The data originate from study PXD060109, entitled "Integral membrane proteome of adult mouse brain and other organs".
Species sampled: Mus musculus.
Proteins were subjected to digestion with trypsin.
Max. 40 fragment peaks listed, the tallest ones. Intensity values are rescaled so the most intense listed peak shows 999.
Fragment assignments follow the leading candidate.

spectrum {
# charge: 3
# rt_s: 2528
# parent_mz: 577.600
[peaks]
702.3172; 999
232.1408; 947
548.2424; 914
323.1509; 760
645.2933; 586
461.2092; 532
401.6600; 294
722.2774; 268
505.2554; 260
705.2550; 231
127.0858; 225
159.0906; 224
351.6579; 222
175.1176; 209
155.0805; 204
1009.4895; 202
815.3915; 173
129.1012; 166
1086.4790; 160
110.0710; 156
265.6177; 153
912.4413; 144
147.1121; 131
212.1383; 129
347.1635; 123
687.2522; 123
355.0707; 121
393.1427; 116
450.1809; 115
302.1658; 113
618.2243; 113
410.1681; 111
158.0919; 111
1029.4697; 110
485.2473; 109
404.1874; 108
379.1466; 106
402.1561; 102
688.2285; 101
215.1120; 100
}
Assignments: 175.1176 [y1] | 232.1408 [y2] | 347.1635 [y3] | 404.1874 [y4] | 461.2092 [y5] | 548.2424 [y6] | 645.2933 [y7] | 323.1509 [y7++] | 702.3172 [y8] | 351.6579 [y8++] | 815.3915 [y9] | 912.4413 [y10] | 1009.4895 [y11] | 505.2554 [y11++] | 722.2774 [b7] | 410.1681 [b8++] | 1029.4697 [b10] | 1086.4790 [b11] | 158.0919 [y1-NH3] | 215.1120 [y2-NH3] | 265.6177 [y6-H2O++] | 618.2243 [b6-NH3] | 705.2550 [b7-NH3] | 401.6600 [b8-NH3++] | 450.1809 [b9-NH3++] | 127.0858 [GP-CO internal] | 155.0805 [GP internal] | 110.0710 [Imm-H]
Peptide: NGPDNHSPPLGPSGGN[+0.9840]GR [near certain, 99%]
Elemental formula: C70H107N25O27 | Calculated monoisotopic mass: 1729.7768 Da | Share of listed intensity explained: 85% | Backbone bonds with an ion: 11 of 17 | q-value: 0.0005 | From protein: Cubilin (Cubn, Q9JLB4) | Protein's organism: Mus musculus | Order not fixed by the main ion series: N1-S7